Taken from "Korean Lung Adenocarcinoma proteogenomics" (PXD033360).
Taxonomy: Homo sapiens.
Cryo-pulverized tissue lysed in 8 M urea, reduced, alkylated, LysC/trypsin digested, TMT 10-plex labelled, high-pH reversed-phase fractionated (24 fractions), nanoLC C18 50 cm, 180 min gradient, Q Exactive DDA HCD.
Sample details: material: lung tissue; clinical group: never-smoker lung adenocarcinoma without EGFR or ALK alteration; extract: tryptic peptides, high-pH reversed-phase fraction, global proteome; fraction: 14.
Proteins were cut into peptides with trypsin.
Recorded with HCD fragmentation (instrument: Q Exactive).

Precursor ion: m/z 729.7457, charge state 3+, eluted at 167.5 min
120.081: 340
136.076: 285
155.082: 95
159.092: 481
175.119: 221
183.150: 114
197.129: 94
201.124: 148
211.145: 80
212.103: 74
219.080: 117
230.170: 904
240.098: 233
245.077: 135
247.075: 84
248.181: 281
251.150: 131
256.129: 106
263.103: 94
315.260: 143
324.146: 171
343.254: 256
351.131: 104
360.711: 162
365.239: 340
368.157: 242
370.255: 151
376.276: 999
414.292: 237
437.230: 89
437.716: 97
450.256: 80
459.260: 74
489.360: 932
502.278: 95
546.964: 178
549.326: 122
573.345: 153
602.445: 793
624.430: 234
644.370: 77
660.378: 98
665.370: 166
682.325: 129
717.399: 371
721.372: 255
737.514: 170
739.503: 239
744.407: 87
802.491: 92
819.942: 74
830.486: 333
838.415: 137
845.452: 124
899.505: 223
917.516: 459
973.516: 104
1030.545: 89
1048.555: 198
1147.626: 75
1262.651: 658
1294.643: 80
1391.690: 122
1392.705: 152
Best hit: (tmt)-LTESGLSMVDWHLIK(tmt) (confidence 0.99)
Precursor error: -1.0 ppm
Matched intensity: 59%
Bonds covered: 13 of 14
Peaks accounted for: {"y1": 376.276, "y2": 489.360, "y3": 602.445, "y4": 739.503, "y4²⁺": 370.255, "b1": 343.254, "b3": 573.345, "b4": 660.378, "b5": 717.399, "b6": 830.486, "b7": 917.516, "b8": 1048.555, "b9": 1147.626, "b10": 1262.651, "b7-H2O": 899.505, "b8-H2O": 1030.545, "a1": 315.260, "a6": 802.491, "int LS": 201.124, "int SM": 219.080, "int HL": 251.150, "int WH": 324.146, "int WHL": 437.230, "immonium W": 159.092, "whole tag": 230.170}